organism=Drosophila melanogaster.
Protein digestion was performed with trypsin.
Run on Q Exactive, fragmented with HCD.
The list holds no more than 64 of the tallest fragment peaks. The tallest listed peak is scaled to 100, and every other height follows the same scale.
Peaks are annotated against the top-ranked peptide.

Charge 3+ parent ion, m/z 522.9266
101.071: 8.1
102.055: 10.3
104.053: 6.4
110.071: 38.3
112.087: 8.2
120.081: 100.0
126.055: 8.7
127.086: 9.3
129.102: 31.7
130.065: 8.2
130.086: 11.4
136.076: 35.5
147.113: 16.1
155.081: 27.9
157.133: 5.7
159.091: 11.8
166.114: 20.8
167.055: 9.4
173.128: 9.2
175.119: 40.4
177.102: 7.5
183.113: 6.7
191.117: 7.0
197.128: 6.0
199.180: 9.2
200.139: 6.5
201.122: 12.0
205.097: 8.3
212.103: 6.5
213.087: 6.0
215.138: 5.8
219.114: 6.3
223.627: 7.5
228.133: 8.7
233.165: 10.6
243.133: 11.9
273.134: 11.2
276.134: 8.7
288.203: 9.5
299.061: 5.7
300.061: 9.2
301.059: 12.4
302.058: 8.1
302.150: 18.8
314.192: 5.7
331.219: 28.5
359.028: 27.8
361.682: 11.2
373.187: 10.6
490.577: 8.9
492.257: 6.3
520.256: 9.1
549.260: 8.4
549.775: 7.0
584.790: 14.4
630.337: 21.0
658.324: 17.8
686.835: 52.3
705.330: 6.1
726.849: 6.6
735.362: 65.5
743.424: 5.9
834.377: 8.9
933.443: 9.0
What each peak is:
m/z 175.119: y1
m/z 331.219: y2
m/z 166.114: y2 2+
m/z 223.627: y3 2+
m/z 361.682: y5 2+
m/z 584.790: y9 2+
m/z 658.324: y10 2+
m/z 686.835: y11 2+
m/z 735.362: y12 2+
m/z 490.577: y12 3+
m/z 314.192: y2-NH3
m/z 705.330: y5-NH3
m/z 834.377: y6-NH3
m/z 933.443: y7-NH3
m/z 726.849: y12-NH3 2+
m/z 177.102: b2-H2O
m/z 127.086: int PG-CO
m/z 155.081: int PG
m/z 191.117: int FA-CO
m/z 205.097: int GF
m/z 219.114: int FA
m/z 276.134: int GFA
m/z 302.150: int PGF
m/z 373.187: int PGFA
m/z 520.256: int PGFAF
m/z 102.055: Imm-E
m/z 112.087: Imm-R-NH3
m/z 120.081: Imm-F
Assignment: PPGFAFVEFEDRR (0.99)
PTMs: none
Chemical formula: C73H103N19O20
Calculated monoisotopic mass: 1565.7627 Da
Mass error: -3.0 ppm
Explained intensity: 56%
Bond coverage: 8 of 12
Neutral mass: 1565.758 Da